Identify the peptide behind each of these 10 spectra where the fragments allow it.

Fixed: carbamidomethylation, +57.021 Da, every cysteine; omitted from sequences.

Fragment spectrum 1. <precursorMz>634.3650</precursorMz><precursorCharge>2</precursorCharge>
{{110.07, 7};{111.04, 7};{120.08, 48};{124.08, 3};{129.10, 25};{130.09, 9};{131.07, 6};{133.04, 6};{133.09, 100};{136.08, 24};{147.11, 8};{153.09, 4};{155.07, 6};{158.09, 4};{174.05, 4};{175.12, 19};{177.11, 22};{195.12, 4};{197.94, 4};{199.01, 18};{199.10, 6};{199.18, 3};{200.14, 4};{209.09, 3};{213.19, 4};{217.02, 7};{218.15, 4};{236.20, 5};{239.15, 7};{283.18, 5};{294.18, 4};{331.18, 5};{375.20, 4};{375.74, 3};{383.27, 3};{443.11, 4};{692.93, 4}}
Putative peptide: no peptide assigned
Neutral mass: 1266.715 Da

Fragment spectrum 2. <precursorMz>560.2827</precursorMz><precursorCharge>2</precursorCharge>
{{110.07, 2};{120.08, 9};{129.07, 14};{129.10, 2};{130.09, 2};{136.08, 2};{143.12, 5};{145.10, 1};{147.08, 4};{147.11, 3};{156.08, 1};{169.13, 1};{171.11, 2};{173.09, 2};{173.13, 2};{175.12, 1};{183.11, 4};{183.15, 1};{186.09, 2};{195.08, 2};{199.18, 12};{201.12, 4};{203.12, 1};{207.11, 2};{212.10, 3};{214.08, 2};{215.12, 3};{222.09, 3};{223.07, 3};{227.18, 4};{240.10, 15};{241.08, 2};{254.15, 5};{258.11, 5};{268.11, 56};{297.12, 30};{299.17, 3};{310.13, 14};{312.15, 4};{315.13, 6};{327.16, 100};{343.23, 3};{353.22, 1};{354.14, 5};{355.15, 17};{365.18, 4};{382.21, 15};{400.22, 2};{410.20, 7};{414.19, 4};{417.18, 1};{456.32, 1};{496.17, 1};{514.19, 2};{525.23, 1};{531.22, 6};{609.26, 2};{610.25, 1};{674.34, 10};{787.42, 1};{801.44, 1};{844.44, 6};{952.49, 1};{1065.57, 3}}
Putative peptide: no peptide assigned
Neutral mass: 1118.551 Da

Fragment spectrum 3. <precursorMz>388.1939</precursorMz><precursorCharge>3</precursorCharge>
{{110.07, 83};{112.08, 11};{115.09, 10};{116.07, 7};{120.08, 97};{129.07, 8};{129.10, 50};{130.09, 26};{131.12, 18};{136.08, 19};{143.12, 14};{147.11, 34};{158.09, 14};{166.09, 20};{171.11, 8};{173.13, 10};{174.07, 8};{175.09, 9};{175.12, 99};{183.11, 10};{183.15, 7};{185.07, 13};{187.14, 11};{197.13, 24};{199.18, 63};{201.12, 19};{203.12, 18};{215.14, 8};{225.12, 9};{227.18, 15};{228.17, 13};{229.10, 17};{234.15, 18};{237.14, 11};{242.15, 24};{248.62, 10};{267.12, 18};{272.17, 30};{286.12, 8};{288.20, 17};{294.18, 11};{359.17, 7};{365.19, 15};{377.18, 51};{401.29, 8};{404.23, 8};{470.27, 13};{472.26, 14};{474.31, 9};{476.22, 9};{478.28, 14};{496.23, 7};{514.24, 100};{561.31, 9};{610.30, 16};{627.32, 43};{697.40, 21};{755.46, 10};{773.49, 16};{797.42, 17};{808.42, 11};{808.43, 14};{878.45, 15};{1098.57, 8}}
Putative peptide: M(+15.99)FAGLLHSDR 90%
Monoisotopic mass: 1161.5601 Da | Neutral mass: 1161.560 Da
Ions assigned:
mz,ion
110.07,Imm-H
120.08,Imm-F
129.07,internal-AG
143.12,internal-GL-CO
158.09,y1-NH3
171.11,internal-GL
175.12,y1
199.18,internal-LL-CO
227.18,internal-LL
242.15,internal-AGL
248.62,y4-H2O++
267.12,a2
359.17,y3-H2O
377.18,y3
472.26,b5-CH4SO
496.23,y4-H2O
514.24,y4
627.32,y5

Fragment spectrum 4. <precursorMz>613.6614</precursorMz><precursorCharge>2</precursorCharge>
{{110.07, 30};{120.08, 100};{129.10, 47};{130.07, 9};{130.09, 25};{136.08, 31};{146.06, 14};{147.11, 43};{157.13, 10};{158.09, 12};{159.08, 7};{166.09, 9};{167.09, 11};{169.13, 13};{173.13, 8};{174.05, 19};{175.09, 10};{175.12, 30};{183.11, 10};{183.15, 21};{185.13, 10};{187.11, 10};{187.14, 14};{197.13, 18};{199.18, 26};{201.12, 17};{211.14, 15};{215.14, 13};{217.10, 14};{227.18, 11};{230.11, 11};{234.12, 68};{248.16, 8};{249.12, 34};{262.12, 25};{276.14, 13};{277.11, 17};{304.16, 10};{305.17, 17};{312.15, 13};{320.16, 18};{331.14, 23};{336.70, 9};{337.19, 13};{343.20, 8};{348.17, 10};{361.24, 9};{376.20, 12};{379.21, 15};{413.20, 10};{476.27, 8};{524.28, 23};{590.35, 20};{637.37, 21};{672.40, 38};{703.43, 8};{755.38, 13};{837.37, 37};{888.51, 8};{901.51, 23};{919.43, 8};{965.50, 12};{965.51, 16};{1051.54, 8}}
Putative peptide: no reliable match
Neutral mass: 1225.308 Da

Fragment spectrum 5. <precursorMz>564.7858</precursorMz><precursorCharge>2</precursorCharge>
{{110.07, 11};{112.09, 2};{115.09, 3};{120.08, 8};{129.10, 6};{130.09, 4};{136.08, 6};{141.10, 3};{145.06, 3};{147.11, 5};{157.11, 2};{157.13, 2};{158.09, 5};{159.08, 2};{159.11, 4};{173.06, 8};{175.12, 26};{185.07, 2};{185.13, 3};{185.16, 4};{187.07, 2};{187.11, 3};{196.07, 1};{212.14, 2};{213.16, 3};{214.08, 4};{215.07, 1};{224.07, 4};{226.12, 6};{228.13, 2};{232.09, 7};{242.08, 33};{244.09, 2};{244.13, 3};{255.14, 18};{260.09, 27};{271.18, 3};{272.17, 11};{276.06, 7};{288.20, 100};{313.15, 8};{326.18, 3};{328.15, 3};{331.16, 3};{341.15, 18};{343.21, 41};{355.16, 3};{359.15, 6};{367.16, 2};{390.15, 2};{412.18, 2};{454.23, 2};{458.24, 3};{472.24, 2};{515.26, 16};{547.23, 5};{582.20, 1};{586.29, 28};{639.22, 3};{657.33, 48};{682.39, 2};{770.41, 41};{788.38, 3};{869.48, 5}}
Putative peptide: unknown
Neutral mass: 1127.557 Da

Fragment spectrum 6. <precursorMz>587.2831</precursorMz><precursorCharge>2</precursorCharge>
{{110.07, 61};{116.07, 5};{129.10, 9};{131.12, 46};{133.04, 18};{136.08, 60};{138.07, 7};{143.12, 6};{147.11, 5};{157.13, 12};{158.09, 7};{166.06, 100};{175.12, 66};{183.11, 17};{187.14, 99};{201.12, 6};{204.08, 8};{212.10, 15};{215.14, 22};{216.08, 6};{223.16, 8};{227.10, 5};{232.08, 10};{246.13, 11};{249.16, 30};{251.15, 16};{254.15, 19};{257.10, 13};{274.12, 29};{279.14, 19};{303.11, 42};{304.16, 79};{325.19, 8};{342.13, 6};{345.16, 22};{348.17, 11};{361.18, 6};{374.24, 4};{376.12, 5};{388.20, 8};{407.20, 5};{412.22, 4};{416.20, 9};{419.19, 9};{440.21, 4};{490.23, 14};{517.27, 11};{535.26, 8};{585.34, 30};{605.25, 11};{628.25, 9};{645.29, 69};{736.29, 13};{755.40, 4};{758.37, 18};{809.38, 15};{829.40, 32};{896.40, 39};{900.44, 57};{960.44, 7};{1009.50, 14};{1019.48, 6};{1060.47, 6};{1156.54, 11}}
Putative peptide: LCAALPEDER 98%
Monoisotopic mass: 1172.5496 Da | Species: Spodoptera frugiperda | Neutral mass: 1172.552 Da
Ions assigned:
mz,ion
133.04,Imm-C(cam)
158.09,y1-NH3
175.12,y1
246.13,a2
274.12,b2
303.11,internal-CAA
304.16,y2
342.13,internal-PED
345.16,b3
388.20,a4
416.20,b4
419.19,y3
628.25,y5-NH3
645.29,y5
758.37,y6
829.40,y7
900.44,y8
1060.47,y9

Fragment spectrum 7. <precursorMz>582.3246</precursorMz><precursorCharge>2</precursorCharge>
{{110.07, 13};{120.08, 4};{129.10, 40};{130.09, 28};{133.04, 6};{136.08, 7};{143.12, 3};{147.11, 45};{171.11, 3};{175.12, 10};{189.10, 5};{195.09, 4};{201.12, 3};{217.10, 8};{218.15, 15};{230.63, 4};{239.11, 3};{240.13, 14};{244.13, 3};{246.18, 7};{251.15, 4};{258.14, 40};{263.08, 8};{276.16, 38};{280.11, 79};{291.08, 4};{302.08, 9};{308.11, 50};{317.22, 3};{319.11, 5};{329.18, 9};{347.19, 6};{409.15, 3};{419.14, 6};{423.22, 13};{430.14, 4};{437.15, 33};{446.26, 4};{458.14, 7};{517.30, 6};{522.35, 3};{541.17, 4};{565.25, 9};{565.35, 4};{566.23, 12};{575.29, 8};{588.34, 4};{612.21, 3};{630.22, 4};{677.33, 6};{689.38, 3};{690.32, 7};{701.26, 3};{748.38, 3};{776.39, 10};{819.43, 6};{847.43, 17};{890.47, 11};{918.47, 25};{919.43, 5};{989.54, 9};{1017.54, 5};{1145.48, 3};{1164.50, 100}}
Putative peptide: YRDEIVAAVK 85%
Monoisotopic mass: 1162.6346 Da | Species: Spodoptera frugiperda | Neutral mass: 1162.635 Da
Ions assigned:
mz,ion
129.10,y1-H2O
130.09,y1-NH3
136.08,Imm-Y
147.11,y1
246.18,y2
317.22,y3
677.33,b5
776.39,b6
819.43,a7
847.43,b7
890.47,a8
918.47,b8
989.54,a9
1017.54,b9

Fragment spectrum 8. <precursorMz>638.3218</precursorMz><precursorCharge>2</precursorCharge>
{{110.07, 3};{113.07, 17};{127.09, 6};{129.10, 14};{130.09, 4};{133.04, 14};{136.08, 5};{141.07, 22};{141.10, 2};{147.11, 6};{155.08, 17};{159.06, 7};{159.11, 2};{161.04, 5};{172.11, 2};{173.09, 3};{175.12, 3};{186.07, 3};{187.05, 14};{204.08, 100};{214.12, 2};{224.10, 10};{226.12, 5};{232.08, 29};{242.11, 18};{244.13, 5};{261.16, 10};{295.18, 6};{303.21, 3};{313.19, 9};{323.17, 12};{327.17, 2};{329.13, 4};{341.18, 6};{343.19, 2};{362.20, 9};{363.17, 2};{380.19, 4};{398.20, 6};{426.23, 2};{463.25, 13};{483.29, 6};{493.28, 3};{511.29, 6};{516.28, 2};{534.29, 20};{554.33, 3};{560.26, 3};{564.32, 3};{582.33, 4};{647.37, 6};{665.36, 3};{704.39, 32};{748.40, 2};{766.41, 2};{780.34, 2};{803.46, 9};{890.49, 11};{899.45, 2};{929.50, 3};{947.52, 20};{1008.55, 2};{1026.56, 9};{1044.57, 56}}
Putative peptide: no peptide assigned
Neutral mass: 1274.629 Da

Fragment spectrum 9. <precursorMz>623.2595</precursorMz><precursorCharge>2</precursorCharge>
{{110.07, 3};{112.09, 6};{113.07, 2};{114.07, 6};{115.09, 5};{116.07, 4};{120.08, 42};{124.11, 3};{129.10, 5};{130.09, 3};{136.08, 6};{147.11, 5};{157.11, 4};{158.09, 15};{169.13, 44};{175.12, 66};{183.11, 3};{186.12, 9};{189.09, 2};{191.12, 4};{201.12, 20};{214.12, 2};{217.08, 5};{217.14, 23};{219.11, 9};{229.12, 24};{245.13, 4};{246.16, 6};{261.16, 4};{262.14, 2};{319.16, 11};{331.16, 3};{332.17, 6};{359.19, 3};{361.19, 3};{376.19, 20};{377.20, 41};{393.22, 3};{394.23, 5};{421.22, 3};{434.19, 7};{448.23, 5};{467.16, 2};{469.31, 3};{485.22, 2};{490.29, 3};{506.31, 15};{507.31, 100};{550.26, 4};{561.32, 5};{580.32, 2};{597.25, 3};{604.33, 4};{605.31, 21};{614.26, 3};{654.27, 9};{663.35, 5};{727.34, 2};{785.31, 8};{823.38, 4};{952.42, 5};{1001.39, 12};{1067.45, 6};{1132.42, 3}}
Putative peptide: not identified
Neutral mass: 1244.504 Da

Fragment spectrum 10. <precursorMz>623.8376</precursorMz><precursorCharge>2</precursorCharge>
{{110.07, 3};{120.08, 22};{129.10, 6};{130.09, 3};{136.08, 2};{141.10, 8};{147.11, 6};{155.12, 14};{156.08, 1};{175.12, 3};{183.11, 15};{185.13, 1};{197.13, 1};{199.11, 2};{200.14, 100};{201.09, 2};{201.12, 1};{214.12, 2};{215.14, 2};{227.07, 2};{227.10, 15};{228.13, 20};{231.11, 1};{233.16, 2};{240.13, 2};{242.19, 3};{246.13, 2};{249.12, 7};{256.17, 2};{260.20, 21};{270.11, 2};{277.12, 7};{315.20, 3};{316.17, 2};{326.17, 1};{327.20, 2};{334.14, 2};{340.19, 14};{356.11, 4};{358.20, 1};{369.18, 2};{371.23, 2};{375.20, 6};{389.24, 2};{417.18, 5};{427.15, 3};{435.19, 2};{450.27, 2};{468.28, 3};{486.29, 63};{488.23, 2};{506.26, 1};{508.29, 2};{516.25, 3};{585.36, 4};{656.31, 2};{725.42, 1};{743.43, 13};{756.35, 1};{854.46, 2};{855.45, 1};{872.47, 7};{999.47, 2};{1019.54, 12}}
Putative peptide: NIFEGTVPELK 95%
Monoisotopic mass: 1245.6605 Da | Neutral mass: 1245.661 Da
Ions assigned:
mz,ion
120.08,Imm-F
129.10,y1-H2O
130.09,y1-NH3
147.11,y1
183.11,internal-TV-H2O
197.13,internal-VP
199.11,internal-PE-CO
200.14,a2
201.12,internal-TV
227.10,internal-PE
228.13,b2
242.19,y2-H2O
249.12,internal-FE-CO
260.20,y2
277.12,internal-FE
326.17,internal-VPE
334.14,internal-FEG
340.19,internal-PEL
371.23,y3-H2O
375.20,b3
389.24,y3
435.19,internal-FEGT
468.28,y4-H2O
486.29,y4
585.36,y5
725.42,y7-H2O
743.43,y7
854.46,y8-H2O
855.45,y8-NH3
872.47,y8
1019.54,y9

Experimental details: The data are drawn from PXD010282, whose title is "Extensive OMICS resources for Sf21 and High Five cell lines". The study covers Spodoptera frugiperda and Trichoplusia ni. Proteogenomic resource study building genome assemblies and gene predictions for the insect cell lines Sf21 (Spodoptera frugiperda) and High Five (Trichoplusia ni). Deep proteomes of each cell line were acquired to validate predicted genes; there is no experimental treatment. Digestion of the proteins employed trypsin. Where isotope peaks gave a fragment's charge, it was converted to its singly charged m/z.